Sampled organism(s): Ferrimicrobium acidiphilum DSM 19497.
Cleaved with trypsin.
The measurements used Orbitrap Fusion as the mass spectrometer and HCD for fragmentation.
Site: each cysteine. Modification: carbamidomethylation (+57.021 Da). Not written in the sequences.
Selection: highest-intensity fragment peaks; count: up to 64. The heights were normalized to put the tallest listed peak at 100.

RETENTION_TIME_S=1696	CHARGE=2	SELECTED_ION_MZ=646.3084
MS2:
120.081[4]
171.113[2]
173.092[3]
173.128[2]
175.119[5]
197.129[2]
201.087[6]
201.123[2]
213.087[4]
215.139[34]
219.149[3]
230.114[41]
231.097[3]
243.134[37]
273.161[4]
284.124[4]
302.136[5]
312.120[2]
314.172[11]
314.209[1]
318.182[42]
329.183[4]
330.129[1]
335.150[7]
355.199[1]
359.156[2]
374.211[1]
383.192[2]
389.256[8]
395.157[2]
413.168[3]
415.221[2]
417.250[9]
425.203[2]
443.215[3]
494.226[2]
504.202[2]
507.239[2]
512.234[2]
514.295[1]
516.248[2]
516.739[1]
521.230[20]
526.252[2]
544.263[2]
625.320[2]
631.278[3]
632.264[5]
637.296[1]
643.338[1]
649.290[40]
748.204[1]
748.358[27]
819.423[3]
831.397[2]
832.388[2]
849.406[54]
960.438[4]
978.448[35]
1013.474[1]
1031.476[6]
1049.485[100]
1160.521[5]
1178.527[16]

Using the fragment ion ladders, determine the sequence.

Neutral mass 1290.602 Da (precursor m/z 646.3084, 2+).

From a start of water plus a proton (19.018), the y ions read from the C-terminal end:
y1 175.119: +156.101 = R
y2 335.150: +160.031 = C(+57.02)
y3 521.230: +186.080 = W
y4 649.290: +128.060 = Q
y5 748.358: +99.068 = V
y6 849.406: +101.048 = T
y7 978.448: +129.042 = E
y8 1049.485: +71.037 = A
y9 1178.527: +129.042 = E
From the last y ion to the intact peptide (MH+): 113.08 = L/I

Take a proton (1.007) as the start and read the b series from the N-terminus:
b2 243.134: +242.127 = possibly E + L/I, or K + N (order not shown)
b3 314.172: +71.038 = A
b4 443.215: +129.043 = E
b5 544.263: +101.048 = T

Result: LEAETVQWCR, 1290.603 Da (calculated). The ladders do not distinguish L from I.

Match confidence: very strong, 99%
Fragment ions: y8 at 1049.485 | y6 at 849.406 | y4 at 649.290 | b2 at 243.134 | y7 at 978.448 | a2 at 215.139 | y5 at 748.358 | y3 at 521.230 | y9 at 1178.527 | b3 at 314.172 | y2 at 335.150 | y8-H2O at 1031.476 | int EA at 201.087 | y1 at 175.119 | y4-NH3 at 632.264 | int AET at 302.136 | y9-H2O at 1160.521 | y7-H2O at 960.438 | int TVQ at 329.183 | int ET-H2O at 213.087 | int AET-H2O at 284.124 | int ET at 231.097 | b4 at 443.215 | int EA-CO at 173.092 | y4-H2O at 631.278 | a4 at 415.221 | b5-H2O at 526.252 | b5 at 544.263 | int TV at 201.123 | y6 2+ at 425.203 | b6-H2O at 625.320 | int TV-CO at 173.128 | int EAE-H2O at 312.120 | y6-H2O at 831.397 | y3-NH3 at 504.202 | int EAE at 330.129